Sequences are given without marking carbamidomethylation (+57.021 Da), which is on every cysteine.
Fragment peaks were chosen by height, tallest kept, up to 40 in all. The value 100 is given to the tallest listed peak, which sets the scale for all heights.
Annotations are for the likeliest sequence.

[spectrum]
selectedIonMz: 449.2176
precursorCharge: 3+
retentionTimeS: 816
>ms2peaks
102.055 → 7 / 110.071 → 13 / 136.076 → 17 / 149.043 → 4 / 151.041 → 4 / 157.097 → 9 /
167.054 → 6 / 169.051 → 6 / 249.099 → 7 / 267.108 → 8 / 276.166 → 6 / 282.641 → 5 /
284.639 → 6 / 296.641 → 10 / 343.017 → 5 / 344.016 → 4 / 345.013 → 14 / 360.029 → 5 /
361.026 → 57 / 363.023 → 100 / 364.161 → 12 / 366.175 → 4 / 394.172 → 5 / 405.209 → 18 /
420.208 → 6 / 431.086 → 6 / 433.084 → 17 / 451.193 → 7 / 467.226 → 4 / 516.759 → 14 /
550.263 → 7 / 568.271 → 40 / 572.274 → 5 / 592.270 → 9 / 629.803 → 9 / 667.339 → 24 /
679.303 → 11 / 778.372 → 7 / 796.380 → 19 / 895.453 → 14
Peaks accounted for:
m/z 276.166: y2
m/z 405.209: y3
m/z 568.271: y4
m/z 284.639: y4 2+
m/z 667.339: y5
m/z 796.380: y6
m/z 895.453: y7
m/z 516.759: y8 2+
m/z 629.803: y10 2+
m/z 420.208: y10 3+
m/z 451.193: b4
m/z 550.263: b5
m/z 679.303: b6
m/z 778.372: b7
m/z 102.055: y1-H2O
m/z 572.274: y9-H2O 2+
m/z 157.097: a2
m/z 249.099: int(EH-H2O)
m/z 267.108: int(EH)
m/z 364.161: int(PEH)
m/z 366.175: int(EHV)
m/z 592.270: int(PEHVE)
m/z 110.071: immonium H
m/z 136.076: immonium Y
Suggested sequence: SPEHVEVYERT
Assignment confidence: 0.99
PTMs: none
Chemical formula: C58H88N16O21
Mass error: -0.0 ppm
Intensity explained: 52%
Bonds covered: 8 of 10
Protein match: Protamine-2 (PRM2, P04554)
Species: Homo sapiens
Observed mass: 1344.631 Da
Order not fixed by the main ion series: P2-E3, R10-T11

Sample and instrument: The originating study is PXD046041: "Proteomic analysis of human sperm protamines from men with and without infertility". Material from Homo sapiens was analysed. The sample: material: sperm; extract: acid-extracted protamines, gel bands of protamine 1 and 2. Enzymatic digestion was performed using chymotrypsin. Instrument used: Orbitrap Fusion Lumos.